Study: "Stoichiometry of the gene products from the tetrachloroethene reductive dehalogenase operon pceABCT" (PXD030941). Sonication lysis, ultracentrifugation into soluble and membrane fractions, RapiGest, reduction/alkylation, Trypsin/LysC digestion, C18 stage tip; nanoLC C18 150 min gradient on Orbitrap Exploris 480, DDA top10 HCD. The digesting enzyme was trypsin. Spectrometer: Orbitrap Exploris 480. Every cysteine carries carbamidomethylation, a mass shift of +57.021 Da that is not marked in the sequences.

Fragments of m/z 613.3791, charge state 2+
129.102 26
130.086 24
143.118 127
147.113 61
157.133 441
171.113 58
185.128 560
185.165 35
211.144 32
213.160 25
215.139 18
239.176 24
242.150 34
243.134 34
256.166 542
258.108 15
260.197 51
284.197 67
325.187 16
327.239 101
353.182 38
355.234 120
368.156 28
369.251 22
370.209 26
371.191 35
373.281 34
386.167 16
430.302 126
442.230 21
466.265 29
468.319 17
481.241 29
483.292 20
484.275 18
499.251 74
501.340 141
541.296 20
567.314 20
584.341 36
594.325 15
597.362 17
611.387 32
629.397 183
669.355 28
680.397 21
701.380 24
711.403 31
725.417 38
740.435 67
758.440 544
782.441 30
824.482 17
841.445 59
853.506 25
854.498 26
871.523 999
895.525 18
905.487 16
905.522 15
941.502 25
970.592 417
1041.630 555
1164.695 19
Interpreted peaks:
| m/z | ion |
|---|---|
| 871.523 | y8 |
| 185.128 | b2 |
| 1041.630 | y10 |
| 758.440 | y7 |
| 256.166 | b3 |
| 157.133 | a2 |
| 970.592 | y9 |
| 629.397 | y6 |
| 501.340 | y5 |
| 143.118 | internal AV-CO |
| 430.302 | y4 |
| 355.234 | b4 |
| 327.239 | a4 |
| 284.197 | internal LAV |
| 740.435 | y7-H2O |
| 147.113 | y1 |
| 171.113 | internal AV |
| 260.197 | y2 |
| 725.417 | b7 |
| 353.182 | internal LEQ-H2O |
| 185.165 | internal VL-CO |
| 371.191 | internal LEQ |
| 242.150 | internal AGL |
| 373.281 | y3 |
| 243.134 | internal LE |
| 854.498 | y8-NH3 |
| 129.102 | y1-H2O |
| 370.209 | internal QAGL |
| 853.506 | y8-H2O |
| 213.160 | internal VL |
| 130.086 | y1-NH3 |
| 442.230 | internal LEQA |
| 215.139 | internal LE-CO |
| 597.362 | b6 |
| 468.319 | b5 |
| 386.167 | internal EQAG |
| 258.108 | internal EQ |
Putative peptide: ALAVLEQAGLIK (99%)
Mods: none; Monoisotopic mass: 1224.7442 Da; Mass error: -0.4 ppm; Share of listed intensity explained: 89%; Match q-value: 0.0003